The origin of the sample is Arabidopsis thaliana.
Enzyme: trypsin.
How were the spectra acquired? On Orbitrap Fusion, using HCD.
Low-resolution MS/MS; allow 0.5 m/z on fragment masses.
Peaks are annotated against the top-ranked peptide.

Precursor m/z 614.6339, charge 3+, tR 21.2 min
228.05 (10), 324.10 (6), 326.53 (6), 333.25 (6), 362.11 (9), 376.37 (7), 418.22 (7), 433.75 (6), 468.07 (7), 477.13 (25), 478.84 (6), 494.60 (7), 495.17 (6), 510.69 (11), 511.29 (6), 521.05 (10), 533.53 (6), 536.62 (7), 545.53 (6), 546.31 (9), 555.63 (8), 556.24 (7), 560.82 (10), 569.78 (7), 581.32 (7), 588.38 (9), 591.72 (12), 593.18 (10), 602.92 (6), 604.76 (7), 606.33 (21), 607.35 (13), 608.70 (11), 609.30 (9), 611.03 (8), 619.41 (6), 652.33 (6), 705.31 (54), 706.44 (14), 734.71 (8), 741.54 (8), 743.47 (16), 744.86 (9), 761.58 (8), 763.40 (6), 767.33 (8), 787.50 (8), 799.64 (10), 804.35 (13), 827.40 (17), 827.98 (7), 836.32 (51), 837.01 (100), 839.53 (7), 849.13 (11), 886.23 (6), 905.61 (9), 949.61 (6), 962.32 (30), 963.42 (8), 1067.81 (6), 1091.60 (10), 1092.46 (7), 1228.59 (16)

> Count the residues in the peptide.
Residue count: 18.

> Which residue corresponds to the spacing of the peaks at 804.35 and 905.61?
The match is threonine (T): gap 101.26, residue mass 101.05.

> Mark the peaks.
| m/z | ion |
|---|---|
| 228.05 | b3 |
| 333.25 | y3 |
| 376.37 | b7^2 |
| 477.13 | y5 |
| 510.69 | b10-H2O^2 |
| 546.31 | y11^2 |
| 588.38 | y6-H2O |
| 606.33 | y6 |
| 608.70 | parent-H2O^3 |
| 705.31 | y7 |
| 706.44 | y7 iso1 |
| 743.47 | y14^2 |
| 804.35 | y8 |
| 827.40 | y16-H2O^2 |
| 836.32 | y16^2 |
| 839.53 | b17-H2O^2 |
| 886.23 | y17^2 |
| 905.61 | y9 |
| 962.32 | y10 |
| 963.42 | y10 iso1 |
| 1091.60 | y11 |
| 1092.46 | y11 iso1 |
| 1228.59 | y12 |

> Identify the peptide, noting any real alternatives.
{"AVGEKEHEGTVVESGGEK": "high"}

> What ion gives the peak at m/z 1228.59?
The signal at m/z 1228.59 corresponds to y12, namely the last 12 residues (HEGTVVESGGEK), charge 1+.